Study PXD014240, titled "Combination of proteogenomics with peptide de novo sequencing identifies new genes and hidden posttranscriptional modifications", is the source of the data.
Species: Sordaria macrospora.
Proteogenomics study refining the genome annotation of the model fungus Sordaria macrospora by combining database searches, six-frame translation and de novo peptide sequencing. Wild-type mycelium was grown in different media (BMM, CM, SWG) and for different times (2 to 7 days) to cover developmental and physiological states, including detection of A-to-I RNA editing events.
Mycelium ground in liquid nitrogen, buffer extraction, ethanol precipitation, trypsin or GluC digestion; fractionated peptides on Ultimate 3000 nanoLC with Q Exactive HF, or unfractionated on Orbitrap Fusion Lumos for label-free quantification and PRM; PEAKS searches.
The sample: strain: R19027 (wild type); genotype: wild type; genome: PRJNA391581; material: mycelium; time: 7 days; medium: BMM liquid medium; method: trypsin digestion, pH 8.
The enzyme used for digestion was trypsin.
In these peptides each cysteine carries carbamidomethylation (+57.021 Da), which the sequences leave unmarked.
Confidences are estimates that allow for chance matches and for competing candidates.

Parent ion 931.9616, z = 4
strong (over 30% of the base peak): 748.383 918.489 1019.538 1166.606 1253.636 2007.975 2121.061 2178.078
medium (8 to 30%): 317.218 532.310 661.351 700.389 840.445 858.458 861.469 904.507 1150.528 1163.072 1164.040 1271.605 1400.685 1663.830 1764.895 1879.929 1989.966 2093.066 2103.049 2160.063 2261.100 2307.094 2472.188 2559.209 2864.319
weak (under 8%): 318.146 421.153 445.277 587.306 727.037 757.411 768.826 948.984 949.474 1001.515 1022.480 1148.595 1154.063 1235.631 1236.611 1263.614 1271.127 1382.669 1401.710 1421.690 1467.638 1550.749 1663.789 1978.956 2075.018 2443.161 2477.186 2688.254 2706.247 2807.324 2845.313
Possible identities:
#1 SKLEELGTPGTWNHITDQIGM[Oxidation]FSFTGLSESQVAK 0.99
Theoretical neutral mass: 3723.8090 Da
Precursor error: +2.2 ppm
Bond coverage: 22 of 33
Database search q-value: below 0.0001
Organism: Sordaria macrospora
Order not shown by the fragments: S1-E5, P9-H14, V32-K34
Annotation: 918.489 is y(9), 2007.975 is b(18), 1019.538 is y(10), 2178.078 is b(20), 748.383 is y(7), 2121.061 is b(19), 1166.606 is y(11), 1253.636 is y(12), 861.469 is y(8), 2559.209 is b(23), 661.351 is y(6), 858.458 is b(8), 1989.966 is b(18)-H2O, 532.310 is y(5), 2160.063 is b(20)-H2O, 2103.049 is b(19)-H2O, 1163.072 is b(21)++, 2307.094 is b(21)-H2O, 1879.929 is b(17), 2093.066 is a(19), 1663.830 is b(15), 1271.605 is b(23)-NH3++, 2472.188 is b(22), 840.445 is b(8)-H2O, 700.389 is b(6), 1764.895 is b(16), 317.218 is y(3), 1235.631 is y(12)-H2O, 1550.749 is b(14), 1236.611 is b(22)++, 445.277 is y(4), 2807.324 is b(25), 757.411 is b(7), 1148.595 is y(11)-H2O, 1022.480 is y(19)-H2O++, 587.306 is b(5), 1154.063 is b(21)-H2O++, 318.146 is IGM[Oxidation] internal, 1001.515 is y(10)-H2O, 2688.254 is b(24)-H2O